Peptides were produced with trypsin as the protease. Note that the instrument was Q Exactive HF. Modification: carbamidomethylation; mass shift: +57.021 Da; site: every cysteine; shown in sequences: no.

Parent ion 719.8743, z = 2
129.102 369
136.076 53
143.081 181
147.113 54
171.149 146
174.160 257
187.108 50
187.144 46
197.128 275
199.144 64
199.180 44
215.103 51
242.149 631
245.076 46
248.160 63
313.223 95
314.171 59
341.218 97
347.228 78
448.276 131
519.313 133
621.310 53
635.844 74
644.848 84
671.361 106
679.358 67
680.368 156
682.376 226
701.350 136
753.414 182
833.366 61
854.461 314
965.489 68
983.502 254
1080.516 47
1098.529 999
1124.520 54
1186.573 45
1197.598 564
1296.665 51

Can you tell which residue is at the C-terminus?
Lysine (K)

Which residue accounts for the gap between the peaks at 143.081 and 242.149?
The gap equals 99.068 and corresponds to valine (V), which has a residue mass of 99.068.

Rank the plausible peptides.
AAVVDETAYATVTK
Estimated probability: 0.99
Could also be: none in contention

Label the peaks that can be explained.
- 129.10: y1-18
- 136.08: imm Y
- 143.08: b2
- 147.11: y1
- 171.15: internal-VV-28
- 187.11: internal-VD-28
- 199.14: internal-VV
- 215.10: internal-VD
- 242.15: b3
- 245.08: internal-DE
- 248.16: y2
- 313.22: a4
- 314.17: internal-VVD
- 341.22: b4
- 347.23: y3
- 448.28: y4
- 519.31: y5
- 682.38: y6
- 753.41: y7
- 854.46: y8
- 965.49: y9-18
- 983.50: y9
- 1080.52: y10-18
- 1098.53: y10
- 1197.60: y11
- 1296.67: y12

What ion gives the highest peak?
m/z 1098.529 corresponds to y10, i.e. the last 10 residues (DETAYATVTK), charge 1+.

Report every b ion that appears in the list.
b2, b3 and b4.

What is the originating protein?
Lipoprotein (JH395_07615, A0AAX1K6G8, Lactiplantibacillus plantarum), residues 146 to 159.